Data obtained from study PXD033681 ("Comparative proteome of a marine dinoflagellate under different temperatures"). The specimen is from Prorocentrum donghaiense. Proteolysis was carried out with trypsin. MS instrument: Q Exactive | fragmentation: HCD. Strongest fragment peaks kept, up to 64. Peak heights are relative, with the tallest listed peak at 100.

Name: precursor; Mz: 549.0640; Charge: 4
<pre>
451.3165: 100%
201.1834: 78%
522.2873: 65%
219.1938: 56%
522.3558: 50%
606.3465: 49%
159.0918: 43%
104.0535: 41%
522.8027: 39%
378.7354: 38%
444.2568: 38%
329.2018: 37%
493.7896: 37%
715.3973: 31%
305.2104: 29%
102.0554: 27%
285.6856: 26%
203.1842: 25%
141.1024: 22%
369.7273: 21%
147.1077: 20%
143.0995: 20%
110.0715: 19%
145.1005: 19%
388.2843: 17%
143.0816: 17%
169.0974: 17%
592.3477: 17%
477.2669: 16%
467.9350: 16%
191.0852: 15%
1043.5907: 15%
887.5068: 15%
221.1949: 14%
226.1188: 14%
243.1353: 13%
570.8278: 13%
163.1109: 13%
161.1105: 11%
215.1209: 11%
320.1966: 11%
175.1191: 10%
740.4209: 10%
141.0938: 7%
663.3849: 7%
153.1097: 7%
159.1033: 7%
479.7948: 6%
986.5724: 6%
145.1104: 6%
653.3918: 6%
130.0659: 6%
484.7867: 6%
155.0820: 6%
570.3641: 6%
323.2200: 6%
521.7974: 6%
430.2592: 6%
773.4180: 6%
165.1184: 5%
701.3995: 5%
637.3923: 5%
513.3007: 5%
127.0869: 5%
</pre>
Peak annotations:
y1	451.3165
y2	522.3558
y3	653.3918
y4	740.4209
b2	570.3641
b2²⁺	285.6856
b3²⁺	329.2018
b4²⁺	378.7354
b5	887.5068
b5²⁺	444.2568
b6	986.5724
b6²⁺	493.7896
b7	1043.5907
b8²⁺	570.8278
b9²⁺	606.3465
b3-H2O²⁺	320.1966
b4-H2O²⁺	369.7273
b6-H2O²⁺	484.7867
b7-H2O²⁺	513.3007
GP-CO internal	127.0869
PA-CO internal	141.1024
GP internal	155.0820
PA internal	169.0974
GPA internal	226.1188
LE internal	243.1353
imm E	102.0554
imm M	104.0535
imm H	110.0715
intact tag	305.2104
Peptide call: K[iTRAQ8plex]HSVMVGPALESMAK[iTRAQ8plex]
Chance of being right: 55%
Not ruled out: [iTRAQ8plex]-KHSVMVGPALESMAK[iTRAQ8plex] - 40%
Observed mass: 2192.227 Da